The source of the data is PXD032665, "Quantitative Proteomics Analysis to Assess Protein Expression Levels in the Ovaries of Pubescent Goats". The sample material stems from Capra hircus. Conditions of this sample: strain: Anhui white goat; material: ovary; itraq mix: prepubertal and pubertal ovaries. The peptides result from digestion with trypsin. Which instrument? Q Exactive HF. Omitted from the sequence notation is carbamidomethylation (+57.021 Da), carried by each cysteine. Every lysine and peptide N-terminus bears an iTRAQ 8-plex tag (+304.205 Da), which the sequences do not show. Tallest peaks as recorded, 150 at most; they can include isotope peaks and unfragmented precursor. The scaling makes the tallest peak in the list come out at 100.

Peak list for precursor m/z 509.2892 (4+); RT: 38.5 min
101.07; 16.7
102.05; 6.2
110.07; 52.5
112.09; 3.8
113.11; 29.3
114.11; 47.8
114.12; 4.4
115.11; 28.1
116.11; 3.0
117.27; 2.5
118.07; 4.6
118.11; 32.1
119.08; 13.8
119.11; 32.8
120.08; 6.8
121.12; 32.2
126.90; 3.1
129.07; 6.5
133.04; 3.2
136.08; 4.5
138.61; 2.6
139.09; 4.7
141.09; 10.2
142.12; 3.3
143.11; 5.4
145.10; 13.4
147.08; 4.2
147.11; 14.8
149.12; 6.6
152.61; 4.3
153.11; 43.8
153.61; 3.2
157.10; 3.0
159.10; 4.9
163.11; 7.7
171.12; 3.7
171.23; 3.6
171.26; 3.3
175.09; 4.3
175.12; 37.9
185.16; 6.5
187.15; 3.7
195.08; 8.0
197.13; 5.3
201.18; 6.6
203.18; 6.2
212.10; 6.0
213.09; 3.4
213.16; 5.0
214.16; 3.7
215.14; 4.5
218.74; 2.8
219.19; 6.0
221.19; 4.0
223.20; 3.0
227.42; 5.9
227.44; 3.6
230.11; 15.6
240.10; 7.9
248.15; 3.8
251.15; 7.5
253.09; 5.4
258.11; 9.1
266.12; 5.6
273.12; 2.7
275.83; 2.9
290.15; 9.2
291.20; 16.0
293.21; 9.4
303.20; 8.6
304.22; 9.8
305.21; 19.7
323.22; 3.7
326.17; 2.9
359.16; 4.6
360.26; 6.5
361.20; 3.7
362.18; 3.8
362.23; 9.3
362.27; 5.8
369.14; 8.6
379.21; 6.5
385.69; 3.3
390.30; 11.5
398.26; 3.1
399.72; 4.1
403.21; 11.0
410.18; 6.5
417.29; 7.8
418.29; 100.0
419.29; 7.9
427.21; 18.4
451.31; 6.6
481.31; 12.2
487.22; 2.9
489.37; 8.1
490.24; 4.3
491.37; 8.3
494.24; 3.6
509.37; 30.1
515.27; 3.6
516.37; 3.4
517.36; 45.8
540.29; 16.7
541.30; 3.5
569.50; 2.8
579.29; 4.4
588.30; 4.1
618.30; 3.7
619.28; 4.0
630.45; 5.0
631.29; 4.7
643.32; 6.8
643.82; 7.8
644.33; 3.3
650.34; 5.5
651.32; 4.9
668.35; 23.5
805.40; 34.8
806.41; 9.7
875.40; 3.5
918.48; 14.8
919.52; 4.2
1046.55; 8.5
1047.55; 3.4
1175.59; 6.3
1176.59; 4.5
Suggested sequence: LVLTQEQLHQLHDR (0.99)
Modified residues: only the fixed ones
Elemental formula: C82[13C]7H148N27[15N]O26
Error: -2.3 ppm
Share of listed intensity explained: 63%
Bond coverage: 12 of 13
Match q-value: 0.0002
Order not fixed by the main ion series: T4-Q5
Ions assigned:
ion	m/z
y1	175.12
y2	290.15
y3	427.21
y4	540.29
y5	668.35
y6	805.40
y6²⁺	403.21
y7	918.48
y8	1046.55
y9	1175.59
y9²⁺	588.30
b1	418.29
b2	517.36
b3	630.45
y2-NH3	273.12
y3-NH3	410.18
y5-H2O	650.34
y5-NH3	651.32
y5-NH3²⁺	326.17
y8-NH3²⁺	515.27
y9-H2O²⁺	579.29
y10-H2O²⁺	643.32
y10-NH3²⁺	643.82
a1	390.30
a2	489.37
internal VL-CO	185.16
internal LT-CO	187.15
internal LT-H2O	197.13
internal TQ-H2O	212.10
internal VL	213.16
internal LT	215.14
internal TQ	230.11
internal LH	251.15
internal HD	253.09
internal QE	258.11
internal HQ	266.12
internal TQE	359.16
internal QLH	379.21
internal TQEQ	487.22
internal QLHD	494.24
Q immonium	101.07
E immonium	102.05
H immonium	110.07
R-NH3 immonium	112.09
reporter	113.11
reporter	114.11
reporter	114.12
reporter	115.11
reporter	116.11
reporter	118.11
reporter	119.11
reporter	121.12
b1 13C	419.29
y4 13C	541.30
y6 13C	806.41
y8 13C	1047.55
y9 13C	1176.59